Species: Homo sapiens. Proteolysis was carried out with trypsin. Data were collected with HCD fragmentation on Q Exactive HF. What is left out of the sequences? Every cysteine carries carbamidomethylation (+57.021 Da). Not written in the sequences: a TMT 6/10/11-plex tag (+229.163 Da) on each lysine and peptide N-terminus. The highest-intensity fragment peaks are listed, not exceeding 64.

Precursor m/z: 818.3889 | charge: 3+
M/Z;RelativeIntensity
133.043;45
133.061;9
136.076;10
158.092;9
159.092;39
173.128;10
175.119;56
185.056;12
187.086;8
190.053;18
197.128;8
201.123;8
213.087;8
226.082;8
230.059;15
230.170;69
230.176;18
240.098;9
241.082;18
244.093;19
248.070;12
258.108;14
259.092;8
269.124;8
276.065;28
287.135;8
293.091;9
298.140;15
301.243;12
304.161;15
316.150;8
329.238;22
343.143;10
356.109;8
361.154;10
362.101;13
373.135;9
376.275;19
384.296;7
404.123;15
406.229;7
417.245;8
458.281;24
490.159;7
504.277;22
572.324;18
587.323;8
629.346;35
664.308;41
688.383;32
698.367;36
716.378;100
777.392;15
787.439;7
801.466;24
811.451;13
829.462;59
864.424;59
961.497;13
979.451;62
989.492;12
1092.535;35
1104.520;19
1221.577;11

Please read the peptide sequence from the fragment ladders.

The precursor appears at m/z 818.3889 with charge 3+; its neutral mass is 2452.145 Da.

Beginning at water plus a proton (19.018), read the y ions from the C-terminus:
y1 175.119: +156.101 = R
y2 304.161: +129.042 = E
y3 417.245: +113.084 = L/I
y4 504.277: +87.032 = S
y5 664.308: +160.031 = C(+57.02)
y6 777.392: +113.084 = L/I
y7 864.424: +87.032 = S
y8 979.451: +115.027 = D
y9 1092.535: +113.084 = L/I
y10 1221.577: +129.042 = E
End of the y ladder to MH+: 1231.58 = a stretch that the mass alone does not identify

b series, read from the N-terminus, starting from a proton (1.007):
b1 329.238: +328.231 = V with the terminal +229.16
b2 458.281: +129.043 = E
b3 572.324: +114.043 = N
b4 629.346: +57.022 = G
b5 716.378: +87.032 = S
b6 829.462: +113.084 = L/I
b7 989.492: +160.030 = C(+57.02)
b8 1104.520: +115.028 = D

Given the precursor mass, the b ion at 1104.520 and the y ion at 1221.577 break bonds that are 128.06 apart: Q

For the matched peptide, VENGSLCDQEIDSICSIER, the calculated mass is 2452.141 Da. These steps cannot tell L from I.

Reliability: secure
Peaks accounted for: 175.119 y1 | 304.161 y2 | 417.245 y3 | 504.277 y4 | 664.308 y5 | 777.392 y6 | 864.424 y7 | 979.451 y8 | 1092.535 y9 | 1221.577 y10 | 329.238 b1 | 458.281 b2 | 572.324 b3 | 629.346 b4 | 716.378 b5 | 829.462 b6 | 989.492 b7 | 1104.520 b8 | 158.092 y1-NH3 | 287.135 y2-NH3 | 698.367 b5-H2O | 811.451 b6-H2O | 301.243 a1 | 688.383 a5 | 801.466 a6 | 961.497 a7 | 173.128 int. SL-CO | 201.123 int. SL | 226.082 int. EN-H2O | 230.059 int. CS-H2O | 240.098 int. QE-H2O | 244.093 int. EN | 248.070 int. CS | 258.108 int. QE | 276.065 int. CD | 298.140 int. IDS-H2O | 316.150 int. IDS | 343.143 int. SLC-H2O | 361.154 int. SLC | 373.135 int. DQE | 404.123 int. CDQ | 133.043 imm. C(cam) | 230.170 tag ion